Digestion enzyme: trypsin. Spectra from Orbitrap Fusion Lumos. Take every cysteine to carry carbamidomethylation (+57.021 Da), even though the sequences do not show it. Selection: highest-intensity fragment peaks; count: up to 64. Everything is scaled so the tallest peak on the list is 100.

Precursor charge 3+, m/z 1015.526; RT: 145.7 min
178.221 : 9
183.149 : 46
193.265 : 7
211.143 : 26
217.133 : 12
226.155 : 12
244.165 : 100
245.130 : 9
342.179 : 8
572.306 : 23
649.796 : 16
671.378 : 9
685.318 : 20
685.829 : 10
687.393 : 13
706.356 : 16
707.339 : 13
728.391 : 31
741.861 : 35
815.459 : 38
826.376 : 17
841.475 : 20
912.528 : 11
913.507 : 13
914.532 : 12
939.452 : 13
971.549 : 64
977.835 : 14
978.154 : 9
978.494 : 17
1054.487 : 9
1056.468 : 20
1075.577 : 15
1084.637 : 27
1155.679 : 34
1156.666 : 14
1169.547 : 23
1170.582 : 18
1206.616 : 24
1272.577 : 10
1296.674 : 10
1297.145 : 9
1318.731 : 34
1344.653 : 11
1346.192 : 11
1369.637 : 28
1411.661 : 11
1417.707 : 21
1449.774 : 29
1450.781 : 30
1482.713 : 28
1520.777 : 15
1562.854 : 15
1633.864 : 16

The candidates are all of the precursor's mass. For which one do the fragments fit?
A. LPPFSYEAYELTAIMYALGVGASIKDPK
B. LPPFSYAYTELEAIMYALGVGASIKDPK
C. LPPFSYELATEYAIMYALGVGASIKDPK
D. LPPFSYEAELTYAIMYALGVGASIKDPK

B, i.e. LPPFSYAYTELEAIMYALGVGASIKDPK.

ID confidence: 99%
Peaks accounted for:
- a2, 183.149
- b2, 211.143
- int(PF-CO), 217.133
- y2-H2O, 226.155
- y2, 244.165
- int(PF), 245.130
- int(PPF), 342.179
- y6, 687.393
- y8, 815.459
- y9, 914.532
- b8, 939.452
- y10, 971.549
- y27+++, 977.835
- y11, 1084.637
- y12, 1155.679
- b10, 1169.547
- y13, 1318.731
- b12, 1411.661
- y26++, 1417.707
- y14, 1449.774
- y14 isotope, 1450.781
- b13, 1482.713
- y15, 1562.854